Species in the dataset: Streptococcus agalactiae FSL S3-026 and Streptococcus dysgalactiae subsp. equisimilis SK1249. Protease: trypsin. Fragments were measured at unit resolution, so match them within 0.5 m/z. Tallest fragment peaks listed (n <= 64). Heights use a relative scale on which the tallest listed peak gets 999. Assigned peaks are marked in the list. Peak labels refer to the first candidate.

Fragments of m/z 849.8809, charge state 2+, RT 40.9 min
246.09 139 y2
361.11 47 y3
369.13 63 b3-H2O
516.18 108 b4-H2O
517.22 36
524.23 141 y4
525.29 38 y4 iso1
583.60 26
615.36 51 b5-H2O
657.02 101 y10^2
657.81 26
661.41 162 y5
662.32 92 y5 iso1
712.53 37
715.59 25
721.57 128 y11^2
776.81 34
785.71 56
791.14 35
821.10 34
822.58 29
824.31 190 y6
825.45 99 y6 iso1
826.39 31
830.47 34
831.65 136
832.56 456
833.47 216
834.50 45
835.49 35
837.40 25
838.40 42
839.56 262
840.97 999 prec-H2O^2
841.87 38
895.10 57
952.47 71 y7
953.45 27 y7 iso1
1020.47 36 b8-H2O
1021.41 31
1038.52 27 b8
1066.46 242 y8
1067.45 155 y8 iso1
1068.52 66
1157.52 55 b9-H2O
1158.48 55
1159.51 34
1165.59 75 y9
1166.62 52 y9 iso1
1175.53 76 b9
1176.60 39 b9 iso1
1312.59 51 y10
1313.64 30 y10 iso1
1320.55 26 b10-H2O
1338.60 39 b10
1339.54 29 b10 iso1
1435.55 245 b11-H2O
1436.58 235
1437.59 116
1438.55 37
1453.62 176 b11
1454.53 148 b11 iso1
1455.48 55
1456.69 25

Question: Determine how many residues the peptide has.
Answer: A total of 13 residues.

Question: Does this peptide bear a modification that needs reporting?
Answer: No, none to report.

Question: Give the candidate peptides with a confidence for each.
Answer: EQEFVNQYHYDAR (99%)

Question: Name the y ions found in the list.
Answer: y2, y3, y4, y5, y6, y7, y8, y9, y10 and y11.

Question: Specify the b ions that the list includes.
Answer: b8, b9, b10 and b11.

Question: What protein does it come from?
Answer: Uncharacterized protein conserved in bacteria (NCTC8181_01998, A0A1D0CTY1, Streptococcus agalactiae), residues 6 to 18; the same sequence is also encoded elsewhere (other genes: 1).

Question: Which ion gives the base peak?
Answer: Assignment for m/z 840.97: prec-H2O^2, i.e. the whole peptide after loss of water.